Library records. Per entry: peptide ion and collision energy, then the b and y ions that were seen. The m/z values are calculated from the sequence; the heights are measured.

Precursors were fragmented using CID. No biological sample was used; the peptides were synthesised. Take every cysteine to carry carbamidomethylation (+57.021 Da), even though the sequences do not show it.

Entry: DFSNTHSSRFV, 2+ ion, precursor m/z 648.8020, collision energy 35
<peaks>
Peak: 263.103 / 8 (b2)
Peak: 265.155 / 4 (y2)
Peak: 298.164 / 2 (y5++)
Peak: 350.135 / 3 (b3)
Peak: 366.693 / 7 (y6++)
Peak: 395.162 / 1 (b7++)
Peak: 417.217 / 4 (y7++)
Peak: 421.256 / 10 (y3)
Peak: 464.178 / 6 (b4)
Peak: 474.238 / 12 (y8++)
Peak: 508.288 / 39 (y4)
Peak: 516.728 / 40 (b9++)
Peak: 517.754 / 52 (y9++)
Peak: 565.225 / 11 (b5)
Peak: 590.263 / 51 (b10++)
Peak: 591.289 / 100 (y10++)
Peak: 595.320 / 55 (y5)
Peak: 702.284 / 14 (b6)
Peak: 732.379 / 42 (y6)
Peak: 789.316 / 11 (b7)
Peak: 833.426 / 19 (y7)
Peak: 876.348 / 2 (b8)
Peak: 947.469 / 8 (y8)
Peak: 1032.449 / 4 (b9)
Peak: 1034.501 / 12 (y9)
Peak: 1179.518 / 1 (b10)
</peaks>

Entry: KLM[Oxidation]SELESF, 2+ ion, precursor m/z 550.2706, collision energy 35
<peaks>
Peak: 166.086 / 17 (y1)
Peak: 238.631 / 1 (b4++)
Peak: 242.186 / 1 (b2)
Peak: 253.118 / 60 (y2)
Peak: 303.152 / 1 (b5++)
Peak: 382.161 / 11 (y3)
Peak: 389.222 / 14 (b3)
Peak: 424.215 / 2 (b7++)
Peak: 467.731 / 27 (b8++)
Peak: 476.254 / 4 (b4)
Peak: 495.245 / 13 (y4)
Peak: 605.296 / 17 (b5)
Peak: 624.288 / 2 (y5)
Peak: 711.320 / 13 (y6)
Peak: 718.380 / 28 (b6)
Peak: 847.423 / 100 (b7)
Peak: 858.355 / 1 (y7)
Peak: 934.455 / 59 (b8)
Peak: 971.439 / 1 (y8)
</peaks>

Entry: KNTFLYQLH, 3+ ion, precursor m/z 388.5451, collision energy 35
<peaks>
Peak: 122.076 / 1 (b2++)
Peak: 135.084 / 1 (y2++)
Peak: 156.077 / 9 (y1)
Peak: 199.113 / 3 (y3++)
Peak: 243.145 / 2 (b2)
Peak: 246.134 / 4 (b4++)
Peak: 269.161 / 10 (y2)
Peak: 280.645 / 68 (y4++)
Peak: 302.676 / 36 (b5++)
Peak: 337.187 / 22 (y5++)
Peak: 344.193 / 5 (b3)
Peak: 384.208 / 1 (b6++)
Peak: 397.219 / 32 (y3)
Peak: 410.721 / 2 (y6++)
Peak: 448.237 / 8 (b7++)
Peak: 461.245 / 1 (y7++)
Peak: 491.261 / 85 (b4)
Peak: 504.779 / 3 (b8++)
Peak: 518.267 / 3 (y8++)
Peak: 560.283 / 100 (y4)
Peak: 604.345 / 54 (b5)
Peak: 673.367 / 9 (y5)
Peak: 767.409 / 2 (b6)
Peak: 820.435 / 1 (y6)
Peak: 895.467 / 1 (b7)
</peaks>

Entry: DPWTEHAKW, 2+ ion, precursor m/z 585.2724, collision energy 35
<peaks>
Peak: 205.097 / 3 (y1)
Peak: 213.087 / 1 (b2)
Peak: 271.148 / 1 (y4++)
Peak: 333.192 / 3 (y2)
Peak: 335.669 / 1 (y5++)
Peak: 386.193 / 1 (y6++)
Peak: 399.166 / 3 (b3)
Peak: 404.229 / 2 (y3)
Peak: 419.180 / 1 (b7++)
Peak: 479.233 / 16 (y7++)
Peak: 483.227 / 12 (b8++)
Peak: 500.214 / 2 (b4)
Peak: 527.759 / 100 (y8++)
Peak: 541.288 / 3 (y4)
Peak: 629.257 / 1 (b5)
Peak: 670.331 / 4 (y5)
Peak: 766.315 / 2 (b6)
Peak: 771.378 / 8 (y6)
Peak: 837.353 / 5 (b7)
Peak: 957.458 / 3 (y7)
Peak: 965.448 / 7 (b8)
Peak: 1054.510 / 1 (y8)
</peaks>

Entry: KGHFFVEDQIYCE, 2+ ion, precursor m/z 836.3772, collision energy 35
<peaks>
Peak: 308.091 / 20 (y2)
Peak: 323.183 / 2 (b3)
Peak: 423.219 / 1 (b7++)
Peak: 470.251 / 5 (b4)
Peak: 471.154 / 24 (y3)
Peak: 544.762 / 5 (b9++)
Peak: 584.238 / 4 (y4)
Peak: 601.304 / 10 (b10++)
Peak: 617.319 / 8 (b5)
Peak: 682.835 / 23 (b11++)
Peak: 712.297 / 8 (y5)
Peak: 716.388 / 19 (b6)
Peak: 743.819 / 1 (y11++)
Peak: 762.851 / 100 (b12++)
Peak: 772.330 / 4 (y12++)
Peak: 827.324 / 16 (y6)
Peak: 845.430 / 6 (b7)
Peak: 956.367 / 7 (y7)
Peak: 960.457 / 16 (b8)
Peak: 1055.435 / 4 (y8)
Peak: 1088.516 / 11 (b9)
Peak: 1201.600 / 53 (b10)
Peak: 1202.503 / 41 (y9)
Peak: 1349.572 / 2 (y10)
Peak: 1364.663 / 43 (b11)
Peak: 1486.631 / 3 (y11)
Peak: 1524.694 / 1 (b12)
Peak: 1543.652 / 1 (y12)
</peaks>

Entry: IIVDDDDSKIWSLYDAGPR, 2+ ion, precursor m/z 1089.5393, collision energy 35
<peaks>
Peak: 326.244 / 1 (b3)
Peak: 329.193 / 3 (y3)
Peak: 400.230 / 49 (y4)
Peak: 441.271 / 2 (b4)
Peak: 501.243 / 1 (b9++)
Peak: 515.257 / 9 (y5)
Peak: 556.298 / 4 (b5)
Peak: 557.785 / 2 (b10++)
Peak: 589.304 / 2 (y10++)
Peak: 653.351 / 2 (y11++)
Peak: 671.325 / 6 (b6)
Peak: 678.321 / 18 (y6)
Peak: 694.341 / 1 (b12++)
Peak: 754.381 / 5 (y13++)
Peak: 786.352 / 14 (b7)
Peak: 791.405 / 17 (y7)
Peak: 811.894 / 5 (y14++)
Peak: 832.414 / 9 (b14++)
Peak: 869.408 / 17 (y15++)
Peak: 873.384 / 7 (b8)
Peak: 878.437 / 57 (y8)
Peak: 925.446 / 2 (b16++)
Peak: 926.921 / 11 (y16++)
Peak: 976.455 / 30 (y17++)
Peak: 1001.479 / 16 (b9)
Peak: 1002.483 / 7 (b18++)
Peak: 1032.997 / 5 (y18++)
Peak: 1064.516 / 100 (y9)
Peak: 1114.563 / 26 (b10)
Peak: 1177.600 / 55 (y10)
Peak: 1300.642 / 21 (b11)
Peak: 1305.695 / 11 (y11)
Peak: 1387.674 / 3 (b12)
Peak: 1392.727 / 35 (y12)
Peak: 1500.758 / 6 (b13)
Peak: 1507.754 / 11 (y13)
Peak: 1622.781 / 8 (y14)
Peak: 1663.821 / 2 (b14)
Peak: 1737.808 / 2 (y15)
Peak: 1778.848 / 22 (b15)
Peak: 1849.885 / 2 (b16)
Peak: 1852.835 / 4 (y16)
Peak: 1906.907 / 1 (b17)
Peak: 1951.903 / 3 (y17)
</peaks>

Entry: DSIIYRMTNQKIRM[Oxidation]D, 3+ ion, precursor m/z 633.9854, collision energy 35
<peaks>
Peak: 203.066 / 2 (b2)
Peak: 219.094 / 1 (y3++)
Peak: 281.080 / 1 (y2)
Peak: 316.150 / 7 (b3)
Peak: 339.684 / 1 (y5++)
Peak: 403.713 / 1 (y6++)
Peak: 429.234 / 4 (b4)
Peak: 437.181 / 5 (y3)
Peak: 440.223 / 1 (b7++)
Peak: 460.735 / 2 (y7++)
Peak: 490.747 / 2 (b8++)
Peak: 511.258 / 2 (y8++)
Peak: 547.769 / 1 (b9++)
Peak: 550.265 / 17 (y4)
Peak: 576.779 / 3 (y9++)
Peak: 592.298 / 2 (b5)
Peak: 611.798 / 3 (b10++)
Peak: 654.829 / 9 (y10++)
Peak: 678.360 / 10 (y5)
Peak: 732.387 / 6 (b12++)
Peak: 736.361 / 66 (y11++)
Peak: 748.399 / 3 (b6)
Peak: 792.903 / 100 (y12++)
Peak: 806.419 / 3 (y6)
Peak: 810.438 / 4 (b13++)
Peak: 849.445 / 22 (y13++)
Peak: 879.439 / 3 (b7)
Peak: 883.956 / 2 (b14++)
Peak: 920.462 / 3 (y7)
Peak: 980.487 / 3 (b8)
Peak: 1021.510 / 1 (y8)
Peak: 1094.530 / 3 (b9)
Peak: 1152.550 / 1 (y9)
Peak: 1222.589 / 3 (b10)
Peak: 1350.683 / 1 (b11)
</peaks>

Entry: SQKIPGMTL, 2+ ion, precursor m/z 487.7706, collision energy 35
<peaks>
Peak: 216.098 / 24 (b2)
Peak: 229.142 / 4 (b4++)
Peak: 233.150 / 25 (y2)
Peak: 306.179 / 1 (b6++)
Peak: 344.193 / 17 (b3)
Peak: 364.190 / 5 (y3)
Peak: 371.699 / 7 (b7++)
Peak: 380.225 / 1 (y7++)
Peak: 422.223 / 71 (b8++)
Peak: 444.255 / 4 (y8++)
Peak: 457.277 / 85 (b4)
Peak: 518.264 / 100 (y5)
Peak: 554.330 / 4 (b5)
Peak: 611.351 / 2 (b6)
Peak: 631.348 / 11 (y6)
Peak: 742.392 / 33 (b7)
Peak: 759.443 / 50 (y7)
Peak: 843.439 / 12 (b8)
</peaks>

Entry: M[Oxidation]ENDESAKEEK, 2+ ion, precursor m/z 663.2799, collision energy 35
<peaks>
Peak: 276.155 / 23 (y2)
Peak: 277.085 / 11 (b2)
Peak: 391.128 / 39 (b3)
Peak: 405.198 / 28 (y3)
Peak: 468.219 / 10 (y8++)
Peak: 506.155 / 32 (b4)
Peak: 533.293 / 18 (y4)
Peak: 635.198 / 33 (b5)
Peak: 691.362 / 100 (y6)
Peak: 820.405 / 31 (y7)
Peak: 921.362 / 11 (b8)
Peak: 935.432 / 31 (y8)
Peak: 1049.475 / 38 (y9)
Peak: 1050.404 / 39 (b9)
Peak: 1178.517 / 18 (y10)
Peak: 1179.447 / 36 (b10)
</peaks>

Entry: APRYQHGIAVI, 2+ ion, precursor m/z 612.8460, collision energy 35
<peaks>
Peak: 169.097 / 1 (b2)
Peak: 231.170 / 2 (y2)
Peak: 302.207 / 1 (y3)
Peak: 305.190 / 1 (y6++)
Peak: 325.198 / 3 (b3)
Peak: 369.219 / 1 (y7++)
Peak: 377.193 / 2 (b6++)
Peak: 405.704 / 15 (b7++)
Peak: 415.292 / 1 (y4)
Peak: 462.246 / 31 (b8++)
Peak: 472.313 / 1 (y5)
Peak: 497.764 / 100 (b9++)
Peak: 528.801 / 2 (y9++)
Peak: 547.299 / 64 (b10++)
Peak: 577.327 / 4 (y10++)
Peak: 616.320 / 1 (b5)
Peak: 737.430 / 1 (y7)
Peak: 753.379 / 8 (b6)
Peak: 810.401 / 3 (b7)
Peak: 900.494 / 1 (y8)
Peak: 923.485 / 6 (b8)
Peak: 994.522 / 3 (b9)
Peak: 1056.595 / 1 (y9)
Peak: 1093.590 / 1 (b10)
Peak: 1153.648 / 1 (y10)
</peaks>

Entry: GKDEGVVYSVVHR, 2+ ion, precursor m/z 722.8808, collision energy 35
<peaks>
Peak: 293.645 / 1 (b6++)
Peak: 301.151 / 8 (b3)
Peak: 312.178 / 8 (y2)
Peak: 343.179 / 1 (b7++)
Peak: 380.709 / 1 (y6++)
Peak: 411.246 / 16 (y3)
Peak: 430.193 / 9 (b4)
Peak: 430.243 / 9 (y7++)
Peak: 468.227 / 1 (b9++)
Peak: 479.777 / 1 (y8++)
Peak: 487.215 / 3 (b5)
Peak: 508.288 / 2 (y9++)
Peak: 510.315 / 11 (y4)
Peak: 567.295 / 1 (b11++)
Peak: 586.283 / 24 (b6)
Peak: 597.347 / 36 (y5)
Peak: 630.323 / 20 (y11++)
Peak: 685.352 / 33 (b7)
Peak: 694.370 / 7 (y12++)
Peak: 760.410 / 86 (y6)
Peak: 848.415 / 18 (b8)
Peak: 859.478 / 100 (y7)
Peak: 935.447 / 6 (b9)
Peak: 958.547 / 15 (y8)
Peak: 1015.568 / 42 (y9)
Peak: 1034.515 / 8 (b10)
Peak: 1133.584 / 10 (b11)
Peak: 1144.611 / 17 (y10)
Peak: 1259.638 / 14 (y11)
Peak: 1270.643 / 15 (b12)
</peaks>

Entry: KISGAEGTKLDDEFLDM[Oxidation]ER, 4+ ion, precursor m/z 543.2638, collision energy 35
<peaks>
Peak: 165.113 / 1 (b3++)
Peak: 175.119 / 1 (y1)
Peak: 226.102 / 1 (y3++)
Peak: 229.142 / 1 (b5++)
Peak: 242.186 / 1 (b2)
Peak: 283.616 / 3 (y4++)
Peak: 304.162 / 3 (y2)
Peak: 322.174 / 1 (b7++)
Peak: 329.194 / 1 (b10+++)
Peak: 329.218 / 1 (b3)
Peak: 340.158 / 17 (y5++)
Peak: 367.536 / 1 (b11+++)
Peak: 372.698 / 1 (b8++)
Peak: 386.240 / 1 (b4)
Peak: 413.692 / 10 (y6++)
Peak: 436.745 / 1 (b9++)
Peak: 448.893 / 1 (b13+++)
Peak: 451.197 / 5 (y3)
Peak: 457.277 / 1 (b5)
Peak: 476.222 / 1 (y11+++)
Peak: 478.213 / 1 (y7++)
Peak: 493.287 / 1 (b10++)
Peak: 528.912 / 3 (y13+++)
Peak: 535.610 / 2 (b15+++)
Peak: 535.727 / 2 (y8++)
Peak: 550.801 / 1 (b11++)
Peak: 566.224 / 41 (y4)
Peak: 586.320 / 2 (b6)
Peak: 593.240 / 1 (y9++)
Peak: 595.605 / 1 (y15+++)
Peak: 608.314 / 3 (b12++)
Peak: 614.612 / 1 (y16+++)
Peak: 622.965 / 5 (b17+++)
Peak: 643.341 / 1 (b7)
Peak: 643.623 / 1 (y17+++)
Peak: 649.782 / 1 (y10++)
Peak: 665.979 / 4 (b18+++)
Peak: 672.836 / 62 (b13++)
Peak: 679.308 / 18 (y5)
Peak: 681.318 / 3 (y18+++)
Peak: 713.830 / 1 (y11++)
Peak: 744.389 / 1 (b8)
Peak: 746.370 / 100 (b14++)
Peak: 764.353 / 1 (y12++)
Peak: 792.864 / 1 (y13++)
Peak: 802.912 / 6 (b15++)
Peak: 826.376 / 2 (y6)
Peak: 857.385 / 1 (y14++)
Peak: 860.425 / 2 (b16++)
Peak: 872.484 / 1 (b9)
Peak: 921.415 / 1 (y16++)
Peak: 933.943 / 1 (b17++)
Peak: 955.419 / 1 (y7)
Peak: 985.568 / 1 (b10)
Peak: 1021.473 / 1 (y18++)
Peak: 1100.595 / 1 (b11)
Peak: 1185.473 / 1 (y9)
</peaks>

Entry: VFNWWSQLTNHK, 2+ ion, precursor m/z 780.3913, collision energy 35
<peaks>
Peak: 247.144 / 6 (b2)
Peak: 284.172 / 12 (y2)
Peak: 361.187 / 16 (b3)
Peak: 370.706 / 3 (y6++)
Peak: 398.215 / 16 (y3)
Peak: 414.222 / 3 (y7++)
Peak: 499.262 / 23 (y4)
Peak: 507.262 / 7 (y8++)
Peak: 547.266 / 23 (b4)
Peak: 600.301 / 16 (y9++)
Peak: 612.346 / 24 (y5)
Peak: 657.323 / 68 (y10++)
Peak: 707.339 / 25 (b11++)
Peak: 730.857 / 23 (y11++)
Peak: 733.346 / 20 (b5)
Peak: 740.405 / 40 (y6)
Peak: 820.378 / 3 (b6)
Peak: 827.437 / 100 (y7)
Peak: 948.436 / 11 (b7)
Peak: 1013.516 / 97 (y8)
Peak: 1061.520 / 23 (b8)
Peak: 1162.568 / 10 (b9)
Peak: 1199.596 / 29 (y9)
Peak: 1276.611 / 5 (b10)
Peak: 1313.639 / 14 (y10)
Peak: 1413.670 / 14 (b11)
Peak: 1460.707 / 1 (y11)
</peaks>

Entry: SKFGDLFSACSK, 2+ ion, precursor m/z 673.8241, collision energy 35
<peaks>
Peak: 216.134 / 11 (b2)
Peak: 234.145 / 2 (y2)
Peak: 350.160 / 1 (y6++)
Peak: 363.203 / 14 (b3)
Peak: 394.175 / 7 (y3)
Peak: 398.205 / 1 (b7++)
Peak: 406.702 / 1 (y7++)
Peak: 420.224 / 2 (b4)
Peak: 441.721 / 1 (b8++)
Peak: 464.216 / 1 (y8++)
Peak: 465.213 / 7 (y4)
Peak: 477.240 / 1 (b9++)
Peak: 535.251 / 23 (b5)
Peak: 552.245 / 26 (y5)
Peak: 557.255 / 2 (b10++)
Peak: 566.261 / 2 (y10++)
Peak: 600.771 / 1 (b11++)
Peak: 630.308 / 13 (y11++)
Peak: 648.335 / 14 (b6)
Peak: 699.313 / 33 (y6)
Peak: 795.404 / 13 (b7)
Peak: 812.397 / 38 (y7)
Peak: 882.436 / 4 (b8)
Peak: 927.424 / 12 (y8)
Peak: 953.473 / 7 (b9)
Peak: 984.445 / 51 (y9)
Peak: 1113.503 / 8 (b10)
Peak: 1131.514 / 100 (y10)
Peak: 1200.535 / 6 (b11)
</peaks>